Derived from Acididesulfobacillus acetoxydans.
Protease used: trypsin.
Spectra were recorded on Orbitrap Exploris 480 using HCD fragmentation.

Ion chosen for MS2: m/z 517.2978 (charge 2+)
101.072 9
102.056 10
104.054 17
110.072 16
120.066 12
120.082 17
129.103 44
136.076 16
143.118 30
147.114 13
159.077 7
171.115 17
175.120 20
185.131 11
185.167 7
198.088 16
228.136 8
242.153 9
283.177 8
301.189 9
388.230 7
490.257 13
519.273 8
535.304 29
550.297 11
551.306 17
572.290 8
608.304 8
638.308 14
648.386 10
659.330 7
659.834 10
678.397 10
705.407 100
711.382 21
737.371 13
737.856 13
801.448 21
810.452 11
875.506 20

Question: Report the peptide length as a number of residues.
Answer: A total of 10 residues.

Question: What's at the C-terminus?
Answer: Arginine (R).

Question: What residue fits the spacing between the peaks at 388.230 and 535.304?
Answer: The residue mass of phenylalanine (F) is 147.068, which matches the gap of 147.074.

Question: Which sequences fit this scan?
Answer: GTGIGLFNVR (prob. 99%)

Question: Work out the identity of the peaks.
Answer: 120.08 immonium F, 159.08 b2, 175.12 y1, 198.09 b3-H2O, 228.14 GIG internal, 388.23 y3, 535.30 y4, 648.39 y5, 705.41 y6, 801.45 y7-NH3, 875.51 y8

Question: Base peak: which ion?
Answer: It is y6 at m/z 705.407: the last 6 residues (GLFNVR), charge 1+.

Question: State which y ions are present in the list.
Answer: y1, y3, y4, y5, y6 and y8.

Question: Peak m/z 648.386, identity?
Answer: The identity of the m/z 648.386 peak is y5: the last 5 residues (LFNVR), charge 1+.